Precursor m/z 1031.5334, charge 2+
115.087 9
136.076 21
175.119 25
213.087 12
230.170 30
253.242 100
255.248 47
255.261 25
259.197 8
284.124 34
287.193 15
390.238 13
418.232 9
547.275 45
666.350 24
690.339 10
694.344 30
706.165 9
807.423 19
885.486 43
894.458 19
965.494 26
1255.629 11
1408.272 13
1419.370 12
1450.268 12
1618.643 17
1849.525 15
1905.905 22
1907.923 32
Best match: [TMT6plex]-GMEFLSAPDAYYVTLR
Confidence: very strong, 99%
Modified residues: a TMT 6/10/11-plex tag on the N-terminus
Elemental formula: C92[13C]4H145N20[15N]O27S
Precursor error: +3.8 ppm
Share of listed intensity explained: 54%
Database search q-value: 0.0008
Stretches of unproven order: P8-D9, A10-L15
Marked peaks:
115.087 9 ?
136.076 21 immonium Y
175.119 25 y1
213.087 12 int. PD
230.170 30 tag ion
253.242 100 ?
255.248 47 ?
255.261 25 ?
259.197 8 a1
284.124 34 int. APD
287.193 15 b1
390.238 13 a2
418.232 9 b2
547.275 45 b3
666.350 24 a4
690.339 10 ?
694.344 30 b4
706.165 9 ?
807.423 19 b5
885.486 43 y7
894.458 19 b6
965.494 26 b7
1255.629 11 y11
1408.272 13 ?
1419.370 12 ?
1450.268 12 ?
1618.643 17 ?
1849.525 15 ?
1905.905 22 ?
1907.923 32 ?

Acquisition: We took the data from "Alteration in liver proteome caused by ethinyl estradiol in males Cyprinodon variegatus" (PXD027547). Material from Cyprinodon variegatus was analysed. Recorded for this sample: run type: fraction series; material: liver; sex: male; TMT mix: 5 ethinyl estradiol 100 ng/L pools and 5 solvent control (DMSO) pools; time: 7 days exposure. Digestion enzyme: trypsin. The mass spectrometer used for acquisition was LTQ Orbitrap Elite.